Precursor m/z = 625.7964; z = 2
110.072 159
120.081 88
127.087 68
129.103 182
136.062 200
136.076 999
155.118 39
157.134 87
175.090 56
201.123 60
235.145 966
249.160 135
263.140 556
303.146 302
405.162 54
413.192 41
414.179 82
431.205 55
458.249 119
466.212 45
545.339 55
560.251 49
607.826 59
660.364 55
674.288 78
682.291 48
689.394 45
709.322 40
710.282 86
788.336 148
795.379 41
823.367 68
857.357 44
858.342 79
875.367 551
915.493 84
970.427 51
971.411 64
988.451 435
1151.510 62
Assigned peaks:
y2+ +HF	303.15
y3+ +Q	431.21
y4+ +E	560.25
y5+ +N	674.29
y6+ +N	788.34
y7+ +S	875.37
y8+ +L	988.45
y9+ +Y	1151.51
b2+ +VY	263.14
y3-H2O+	413.19
y3-NH3+	414.18
y7-H2O+	857.36
y7-NH3+	858.34
a2+	235.15
int LS	201.12
imm. H	110.07
imm. F	120.08
imm. Y	136.08
Call: VYLSNNEQHF, almost certain
Elemental formula: C56H79N15O18 | Monoisotopic mass: 1249.5728 Da | Precursor mass error: +4.4 ppm | Share of listed intensity explained: 74% | Bond coverage: 8 of 9 | Protein match: Apoptosis-stimulating of p53 protein 2 (TP53BP2, Q13625) | Location: 8-17 | Species: Homo sapiens | Measured neutral mass: 1249.578 Da | Residues the ladder does not order: H9-F10

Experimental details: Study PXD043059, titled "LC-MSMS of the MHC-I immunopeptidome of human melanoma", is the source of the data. Source organism: Homo sapiens. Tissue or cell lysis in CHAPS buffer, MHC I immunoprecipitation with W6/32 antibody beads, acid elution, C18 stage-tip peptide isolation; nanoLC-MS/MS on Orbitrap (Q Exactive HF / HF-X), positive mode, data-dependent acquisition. Sample conditions: extract: MHC class I immunoprecipitated peptides. The peptides were measured without protease digestion.